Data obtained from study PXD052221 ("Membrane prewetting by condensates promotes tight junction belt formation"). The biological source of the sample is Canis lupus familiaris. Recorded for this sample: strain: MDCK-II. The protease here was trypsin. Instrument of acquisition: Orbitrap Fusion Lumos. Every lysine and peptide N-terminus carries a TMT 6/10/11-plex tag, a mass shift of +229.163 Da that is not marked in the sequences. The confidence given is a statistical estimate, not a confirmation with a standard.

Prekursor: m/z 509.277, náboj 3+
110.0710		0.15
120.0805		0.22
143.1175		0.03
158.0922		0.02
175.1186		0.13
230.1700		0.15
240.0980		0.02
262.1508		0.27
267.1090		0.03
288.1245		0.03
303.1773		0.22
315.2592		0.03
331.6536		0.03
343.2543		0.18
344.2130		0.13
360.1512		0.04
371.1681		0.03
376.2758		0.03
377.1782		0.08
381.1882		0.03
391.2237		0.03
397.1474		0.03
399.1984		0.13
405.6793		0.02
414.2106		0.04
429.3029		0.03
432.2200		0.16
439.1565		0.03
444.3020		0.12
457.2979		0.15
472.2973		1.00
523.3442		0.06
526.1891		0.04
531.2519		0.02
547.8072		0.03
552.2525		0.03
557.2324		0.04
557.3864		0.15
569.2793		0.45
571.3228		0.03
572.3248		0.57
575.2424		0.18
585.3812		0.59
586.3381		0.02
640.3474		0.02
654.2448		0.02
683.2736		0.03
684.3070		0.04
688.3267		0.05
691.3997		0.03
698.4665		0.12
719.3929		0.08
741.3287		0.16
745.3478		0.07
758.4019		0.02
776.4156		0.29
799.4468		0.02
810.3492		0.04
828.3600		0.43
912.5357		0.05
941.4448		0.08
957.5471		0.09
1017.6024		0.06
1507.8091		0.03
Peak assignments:
m/z 175.1186: y1
m/z 303.1773: y2
m/z 432.2200: y3
m/z 569.2793: y4
m/z 684.3070: y5
m/z 741.3287: y6
m/z 371.1681: y6²⁺
m/z 828.3600: y7
m/z 941.4448: y8
m/z 343.2543: b1
m/z 472.2973: b2
m/z 585.3812: b3
m/z 698.4665: b4
m/z 957.5471: b7
m/z 547.8072: b8²⁺
m/z 158.0922: y1-NH3
m/z 414.2106: y3-H2O
m/z 552.2525: y4-NH3
m/z 810.3492: y7-H2O
m/z 405.6793: y7-H2O²⁺
m/z 315.2592: a1
m/z 444.3020: a2
m/z 557.3864: a3
m/z 267.1090: int(HE)
m/z 397.1474: int(SGDH)
m/z 439.1565: int(GDHE)
m/z 110.0710: H immonium
m/z 230.1700: whole tag
Best hit: LEILSGDHEQR
Confidence: confident, 99%
Monoisotopic mass: 1524.8099 Da
Explained intensity: 60%
Bond coverage: 10 of 10
Precursor neutral mass: 1524.809 Da
Order not shown by the fragments: none